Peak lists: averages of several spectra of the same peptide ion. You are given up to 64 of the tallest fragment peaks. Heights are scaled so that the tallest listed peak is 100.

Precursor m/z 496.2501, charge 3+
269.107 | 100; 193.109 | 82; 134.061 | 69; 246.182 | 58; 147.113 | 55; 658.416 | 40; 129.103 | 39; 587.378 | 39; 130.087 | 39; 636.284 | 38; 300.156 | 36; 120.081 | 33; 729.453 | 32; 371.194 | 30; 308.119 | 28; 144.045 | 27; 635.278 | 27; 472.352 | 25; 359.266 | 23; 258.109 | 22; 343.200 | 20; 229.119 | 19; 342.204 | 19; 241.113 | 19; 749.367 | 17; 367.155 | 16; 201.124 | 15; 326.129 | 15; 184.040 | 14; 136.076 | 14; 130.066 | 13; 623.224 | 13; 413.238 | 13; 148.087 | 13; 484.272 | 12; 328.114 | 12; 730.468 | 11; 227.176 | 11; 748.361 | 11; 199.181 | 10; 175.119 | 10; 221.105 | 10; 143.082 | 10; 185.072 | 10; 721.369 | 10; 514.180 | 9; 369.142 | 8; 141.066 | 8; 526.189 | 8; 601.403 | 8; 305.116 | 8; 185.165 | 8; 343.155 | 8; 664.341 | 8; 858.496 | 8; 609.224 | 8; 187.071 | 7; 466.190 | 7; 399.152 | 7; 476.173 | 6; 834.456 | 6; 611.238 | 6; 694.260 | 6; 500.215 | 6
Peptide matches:
- HMGW(ox)TEAADLIVK (almost certain)
Source protein: Isocitrate dehydrogenase [NADP] (icd, P08200); Position in protein: 366-378
Labelled peaks:
| m/z | ion |
|---|---|
| 129.103 | y1-H2O |
| 130.087 | y1-NH3 |
| 147.113 | y1 |
| 241.113 | a2 |
| 246.182 | y2 |
| 258.109 | int. AAD |
| 269.107 | b2 |
| 300.156 | int. ADL |
| 308.119 | b3-H2O |
| 326.129 | b3 |
| 342.204 | int. DLI |
| 359.266 | y3 |
| 371.194 | int. AADL |
| 413.238 | int. ADLI |
| 472.352 | y4 |
| 587.378 | y5 |
| 611.238 | b5-H2O |
| 658.416 | y6 |
| 729.453 | y7 |
| 730.468 | y7 13C |
| 858.496 | y8 |

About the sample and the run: Species sampled: Escherichia coli. Fragmented using HCD.